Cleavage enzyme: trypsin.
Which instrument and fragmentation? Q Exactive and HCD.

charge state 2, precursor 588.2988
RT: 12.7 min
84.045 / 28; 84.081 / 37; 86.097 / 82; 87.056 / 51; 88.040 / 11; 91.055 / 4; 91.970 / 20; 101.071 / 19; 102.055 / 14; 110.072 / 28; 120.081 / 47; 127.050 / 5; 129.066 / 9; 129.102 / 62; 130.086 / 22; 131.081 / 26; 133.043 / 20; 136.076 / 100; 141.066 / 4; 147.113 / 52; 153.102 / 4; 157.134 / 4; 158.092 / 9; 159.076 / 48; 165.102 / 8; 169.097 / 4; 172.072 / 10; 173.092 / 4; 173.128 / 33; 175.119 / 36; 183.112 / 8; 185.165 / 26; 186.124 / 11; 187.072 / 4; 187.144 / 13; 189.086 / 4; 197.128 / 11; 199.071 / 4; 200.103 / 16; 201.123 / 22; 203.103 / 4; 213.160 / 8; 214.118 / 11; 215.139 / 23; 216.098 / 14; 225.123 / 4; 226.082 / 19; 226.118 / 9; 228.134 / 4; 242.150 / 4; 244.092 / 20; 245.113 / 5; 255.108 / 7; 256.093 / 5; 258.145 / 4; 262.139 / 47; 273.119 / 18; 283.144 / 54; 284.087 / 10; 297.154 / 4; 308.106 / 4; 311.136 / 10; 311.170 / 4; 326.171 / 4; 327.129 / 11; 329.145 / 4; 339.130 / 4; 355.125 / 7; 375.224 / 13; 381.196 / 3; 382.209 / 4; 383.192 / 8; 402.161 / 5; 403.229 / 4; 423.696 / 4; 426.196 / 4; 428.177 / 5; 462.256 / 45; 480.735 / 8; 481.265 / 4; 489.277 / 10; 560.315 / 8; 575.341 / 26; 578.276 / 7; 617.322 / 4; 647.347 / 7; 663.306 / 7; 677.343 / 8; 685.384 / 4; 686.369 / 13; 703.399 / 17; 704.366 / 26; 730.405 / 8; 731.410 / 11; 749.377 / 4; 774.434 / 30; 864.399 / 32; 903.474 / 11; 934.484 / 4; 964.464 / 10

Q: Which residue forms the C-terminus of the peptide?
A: K = lysine.

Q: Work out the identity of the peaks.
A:
- y1, 147.113
- y2, 262.139
- y3, 375.224
- y4, 462.256
- y5, 575.341
- y6, 703.399
- y7, 774.434
- y8, 903.474
- b2, 159.076
- b3, 273.119
- b4, 402.161
- y1-H2O, 129.102
- y1-NH3, 130.086
- y2-NH3, 245.113
- y6-H2O, 685.384
- y6-NH3, 686.369
- b2-H2O, 141.066
- b3-H2O, 255.108
- b3-NH3, 256.093
- a2, 131.081
- internal EAQ-H2O, 311.136
- internal EAQ, 329.145
- immonium E-H2O, 84.045
- immonium K-NH3, 84.081
- immonium L/I, 86.097
- immonium N, 87.056
- immonium D, 88.040
- immonium Q, 101.071
- immonium E, 102.055

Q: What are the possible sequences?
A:
#1 TGNEAQISIDK | 99%

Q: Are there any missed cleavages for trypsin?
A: No site was missed.